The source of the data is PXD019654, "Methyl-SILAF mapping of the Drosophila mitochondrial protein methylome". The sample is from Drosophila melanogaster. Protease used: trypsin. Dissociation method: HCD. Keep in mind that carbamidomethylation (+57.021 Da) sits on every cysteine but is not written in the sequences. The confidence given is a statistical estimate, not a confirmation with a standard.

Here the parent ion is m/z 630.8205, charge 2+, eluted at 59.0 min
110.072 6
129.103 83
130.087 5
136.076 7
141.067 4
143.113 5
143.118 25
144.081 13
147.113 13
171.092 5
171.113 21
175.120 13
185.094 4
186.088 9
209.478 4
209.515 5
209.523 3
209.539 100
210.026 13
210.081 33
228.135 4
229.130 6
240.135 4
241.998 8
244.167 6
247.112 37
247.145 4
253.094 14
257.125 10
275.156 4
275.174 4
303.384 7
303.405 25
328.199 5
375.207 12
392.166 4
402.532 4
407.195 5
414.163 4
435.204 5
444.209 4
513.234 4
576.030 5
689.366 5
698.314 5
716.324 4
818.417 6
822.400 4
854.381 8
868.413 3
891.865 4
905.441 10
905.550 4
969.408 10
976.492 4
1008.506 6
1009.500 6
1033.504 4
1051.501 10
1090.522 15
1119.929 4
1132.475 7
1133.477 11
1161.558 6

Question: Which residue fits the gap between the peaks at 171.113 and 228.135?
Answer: Spacing 57.022 -> glycine (G), residue mass 57.021.

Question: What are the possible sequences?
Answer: VAGGASETGGVKPM 0.99

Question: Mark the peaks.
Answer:
143.118 → a2
171.113 → b2
186.088 → int AGG
228.135 → b3
247.112 → y2
257.125 → int AGGA
375.207 → y3
689.366 → y7
818.417 → y8
868.413 → b11-H2O
905.441 → y9
976.492 → y10
1033.504 → y11
1090.522 → y12
1161.558 → y13

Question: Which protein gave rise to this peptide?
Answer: GM23292p (ND-B17, Q9V3W2), residues 2 to 15; it is shared, with other genes numbering 1.